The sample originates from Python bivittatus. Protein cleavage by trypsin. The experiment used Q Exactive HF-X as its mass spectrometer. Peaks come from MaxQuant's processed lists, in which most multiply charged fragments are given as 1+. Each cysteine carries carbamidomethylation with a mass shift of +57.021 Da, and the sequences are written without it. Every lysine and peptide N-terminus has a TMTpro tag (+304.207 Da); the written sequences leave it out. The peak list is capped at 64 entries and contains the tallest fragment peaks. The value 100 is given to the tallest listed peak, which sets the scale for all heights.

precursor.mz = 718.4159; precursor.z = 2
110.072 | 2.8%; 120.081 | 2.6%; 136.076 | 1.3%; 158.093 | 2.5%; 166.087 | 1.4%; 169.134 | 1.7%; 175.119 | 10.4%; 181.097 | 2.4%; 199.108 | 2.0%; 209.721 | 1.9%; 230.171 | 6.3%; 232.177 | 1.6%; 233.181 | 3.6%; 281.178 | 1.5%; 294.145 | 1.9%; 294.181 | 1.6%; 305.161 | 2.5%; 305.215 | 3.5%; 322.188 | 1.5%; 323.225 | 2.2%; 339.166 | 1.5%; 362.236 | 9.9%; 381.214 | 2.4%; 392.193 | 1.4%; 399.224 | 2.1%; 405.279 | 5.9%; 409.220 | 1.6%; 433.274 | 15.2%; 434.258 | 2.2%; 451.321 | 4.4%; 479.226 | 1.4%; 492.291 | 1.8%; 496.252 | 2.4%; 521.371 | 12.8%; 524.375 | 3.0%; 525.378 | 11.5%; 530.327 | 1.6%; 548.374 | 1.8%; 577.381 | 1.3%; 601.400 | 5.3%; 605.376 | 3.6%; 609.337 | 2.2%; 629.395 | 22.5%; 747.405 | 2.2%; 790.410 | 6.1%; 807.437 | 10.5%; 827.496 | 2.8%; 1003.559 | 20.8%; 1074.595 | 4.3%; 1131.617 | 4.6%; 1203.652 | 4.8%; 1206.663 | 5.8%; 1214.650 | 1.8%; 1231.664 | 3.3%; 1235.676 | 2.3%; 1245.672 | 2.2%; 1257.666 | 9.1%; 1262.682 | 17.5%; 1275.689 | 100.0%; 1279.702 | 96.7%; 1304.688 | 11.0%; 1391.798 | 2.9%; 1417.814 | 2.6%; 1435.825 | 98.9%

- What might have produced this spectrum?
  GAPVPTLSSFR 0.99

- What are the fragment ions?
  120.081 is imm F, 158.093 is y1-NH3, 175.119 is y1, 294.181 is int(PVP), 305.215 is intact tag, 322.188 is y2, 362.236 is b1, 392.193 is y3-NH3, 399.224 is int(PTLS), 405.279 is a2, 409.220 is y3, 433.274 is b2, 479.226 is y4-NH3, 496.252 is y4, 530.327 is b3, 601.400 is a4, 609.337 is y5, 629.395 is b4, 790.410 is y7-NH3, 807.437 is y7, 827.496 is b6, 1003.559 is y9, 1074.595 is y10, 1435.825 is precursor

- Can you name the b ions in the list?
  b1, b2, b3, b4 and b6.